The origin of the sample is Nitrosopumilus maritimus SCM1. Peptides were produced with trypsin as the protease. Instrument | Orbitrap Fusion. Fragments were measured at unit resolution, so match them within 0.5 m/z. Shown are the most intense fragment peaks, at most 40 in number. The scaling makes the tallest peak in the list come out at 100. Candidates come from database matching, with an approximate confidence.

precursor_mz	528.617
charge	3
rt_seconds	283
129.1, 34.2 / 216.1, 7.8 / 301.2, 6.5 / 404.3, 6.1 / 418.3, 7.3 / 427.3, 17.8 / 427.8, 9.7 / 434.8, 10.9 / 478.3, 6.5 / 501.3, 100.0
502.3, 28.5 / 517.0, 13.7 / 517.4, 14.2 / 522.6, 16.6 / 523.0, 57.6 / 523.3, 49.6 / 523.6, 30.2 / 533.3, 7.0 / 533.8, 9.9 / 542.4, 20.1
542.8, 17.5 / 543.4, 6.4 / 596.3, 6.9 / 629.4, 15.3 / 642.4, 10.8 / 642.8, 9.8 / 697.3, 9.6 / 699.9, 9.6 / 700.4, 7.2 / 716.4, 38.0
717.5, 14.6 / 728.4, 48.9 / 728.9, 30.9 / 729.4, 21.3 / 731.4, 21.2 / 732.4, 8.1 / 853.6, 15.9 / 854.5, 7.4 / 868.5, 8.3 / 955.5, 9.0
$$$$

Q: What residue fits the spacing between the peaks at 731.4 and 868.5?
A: A difference of 137.1 is observed; it matches histidine (H), residue mass 137.1.

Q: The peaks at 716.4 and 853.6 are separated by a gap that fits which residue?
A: That is a gap of 137.2, so it matches histidine (H) (residue mass 137.1).

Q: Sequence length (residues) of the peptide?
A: 15 amino acid residues.

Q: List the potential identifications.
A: KGDTVMVHSKPATGR, 99%

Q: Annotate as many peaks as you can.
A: 301.2: b3, 404.3: y4, 427.3: y8++, 434.8: b8++, 478.3: b9++, 501.3: y5 or b5, 523.0: precursor-H2O+++, 542.4: y10++ or b10++, 629.4: y6, 642.4: y12++, 699.9: y13++, 716.4: y7, 717.5: y7 M+1, 728.4: y14++, 731.4: b7, 732.4: b7 M+1, 853.6: y8, 854.5: y8 M+1, 868.5: b8, 955.5: b9

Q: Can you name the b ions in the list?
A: b3, b7, b8 and b9.

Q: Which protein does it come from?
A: 3-dehydroquinate synthase (aroB', A9A235), residues 325 to 339.